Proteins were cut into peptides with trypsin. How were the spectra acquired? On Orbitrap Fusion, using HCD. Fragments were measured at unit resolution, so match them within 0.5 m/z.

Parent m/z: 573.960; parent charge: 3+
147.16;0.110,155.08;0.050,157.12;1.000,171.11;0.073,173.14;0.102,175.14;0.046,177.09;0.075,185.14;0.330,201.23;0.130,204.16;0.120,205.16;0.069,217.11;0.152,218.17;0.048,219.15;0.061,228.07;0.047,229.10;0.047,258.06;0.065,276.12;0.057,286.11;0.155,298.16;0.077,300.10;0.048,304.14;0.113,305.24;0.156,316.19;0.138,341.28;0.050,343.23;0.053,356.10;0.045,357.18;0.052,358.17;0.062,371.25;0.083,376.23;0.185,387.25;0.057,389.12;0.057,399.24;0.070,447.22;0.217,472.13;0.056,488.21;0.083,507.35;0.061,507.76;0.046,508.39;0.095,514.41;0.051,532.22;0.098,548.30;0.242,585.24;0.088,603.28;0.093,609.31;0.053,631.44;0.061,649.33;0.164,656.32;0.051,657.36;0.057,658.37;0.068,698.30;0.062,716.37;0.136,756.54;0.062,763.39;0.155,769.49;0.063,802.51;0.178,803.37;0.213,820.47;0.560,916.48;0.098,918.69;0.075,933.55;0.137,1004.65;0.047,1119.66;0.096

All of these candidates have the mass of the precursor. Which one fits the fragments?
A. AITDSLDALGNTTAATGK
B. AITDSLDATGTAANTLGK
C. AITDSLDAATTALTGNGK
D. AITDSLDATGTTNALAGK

The answer is A.

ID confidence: 99%
Marked peaks: 147.16 y1 | 204.16 y2 | 305.24 y3 | 376.23 y4 | 447.22 y5 | 548.30 y6 | 649.33 y7 | 763.39 y8 | 820.47 y9 | 933.55 y10 | 1004.65 y11 | 1119.66 y12 | 185.14 b2 | 286.11 b3 | 201.23 b4^2 | 488.21 b5 | 716.37 b7 | 631.44 y7-H2O | 803.37 y9-NH3 | 916.48 y10-NH3 | 698.30 b7-H2O | 157.12 a2